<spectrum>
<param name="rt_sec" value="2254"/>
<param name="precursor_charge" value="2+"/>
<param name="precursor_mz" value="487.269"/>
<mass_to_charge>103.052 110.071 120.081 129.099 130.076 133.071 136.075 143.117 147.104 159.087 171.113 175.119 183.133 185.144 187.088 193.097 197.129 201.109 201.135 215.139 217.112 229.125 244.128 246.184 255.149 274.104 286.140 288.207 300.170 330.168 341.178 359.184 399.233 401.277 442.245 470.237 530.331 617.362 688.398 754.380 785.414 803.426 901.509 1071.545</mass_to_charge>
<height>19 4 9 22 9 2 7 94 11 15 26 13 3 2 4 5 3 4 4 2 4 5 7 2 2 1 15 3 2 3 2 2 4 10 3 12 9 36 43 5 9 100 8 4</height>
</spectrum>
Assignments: y1 at 175.119 | y4 at 530.331 | y5 at 617.362 | y6 at 688.398 | y7 at 803.426 | b2 at 171.113 | b3 at 286.140 | y7-H2O at 785.414 | a2 at 143.117 | internal DAS at 274.104 | internal SEL at 330.168
Candidate: GLDASELLR (prob. 99%)
Mods: none; Theoretical neutral mass: 972.5240 Da; Backbone bonds with an ion: 5 of 8; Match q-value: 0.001; Observed mass: 972.523 Da; Specificity: one end was not made by the enzyme; Residues whose order the peaks leave open: G1-L2, E6-L8

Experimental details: The enzyme used for digestion was trypsin.